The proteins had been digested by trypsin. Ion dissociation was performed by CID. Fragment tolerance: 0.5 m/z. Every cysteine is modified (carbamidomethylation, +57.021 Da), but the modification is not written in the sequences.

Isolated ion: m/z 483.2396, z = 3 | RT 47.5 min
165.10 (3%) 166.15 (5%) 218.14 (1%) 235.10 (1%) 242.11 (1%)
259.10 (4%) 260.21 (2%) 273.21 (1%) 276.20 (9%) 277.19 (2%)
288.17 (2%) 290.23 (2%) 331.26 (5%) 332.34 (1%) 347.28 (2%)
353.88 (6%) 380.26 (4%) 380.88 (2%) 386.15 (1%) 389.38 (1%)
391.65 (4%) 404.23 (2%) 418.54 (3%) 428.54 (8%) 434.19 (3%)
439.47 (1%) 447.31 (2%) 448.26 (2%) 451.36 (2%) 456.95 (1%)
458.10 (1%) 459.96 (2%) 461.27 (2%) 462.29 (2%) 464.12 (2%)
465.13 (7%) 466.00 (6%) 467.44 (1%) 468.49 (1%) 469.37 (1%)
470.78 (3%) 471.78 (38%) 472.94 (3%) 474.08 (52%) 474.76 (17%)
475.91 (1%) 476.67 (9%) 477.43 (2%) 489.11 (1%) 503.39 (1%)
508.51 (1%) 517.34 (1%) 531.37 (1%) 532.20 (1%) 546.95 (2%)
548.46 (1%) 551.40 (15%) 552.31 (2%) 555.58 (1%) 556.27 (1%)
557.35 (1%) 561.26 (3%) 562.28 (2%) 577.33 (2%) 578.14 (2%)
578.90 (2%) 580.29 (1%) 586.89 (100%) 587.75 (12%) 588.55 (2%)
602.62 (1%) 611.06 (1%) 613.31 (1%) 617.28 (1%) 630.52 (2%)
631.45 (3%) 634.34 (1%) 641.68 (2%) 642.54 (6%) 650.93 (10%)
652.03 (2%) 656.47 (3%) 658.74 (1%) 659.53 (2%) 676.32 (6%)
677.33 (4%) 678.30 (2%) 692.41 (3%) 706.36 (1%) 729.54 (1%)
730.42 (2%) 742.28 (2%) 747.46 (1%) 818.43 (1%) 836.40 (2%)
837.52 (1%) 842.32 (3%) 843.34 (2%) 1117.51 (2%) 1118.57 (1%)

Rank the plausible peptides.
FQAHEEFLDRR (confidence 98%)

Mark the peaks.
* 331.26 = y2
* 166.15 = y2++
* 353.88 = y5++
* 418.54 = y6++
* 551.40 = y8++
* 586.89 = y9++
* 650.93 = y10++
* 276.20 = b2
* 1117.51 = b9
* 259.10 = b2-NH3
* 1118.57 = b9 isotope

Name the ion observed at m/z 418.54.
m/z: 418.54 | Ion: y6++ | Description: the last 6 residues (EFLDRR), charge 2+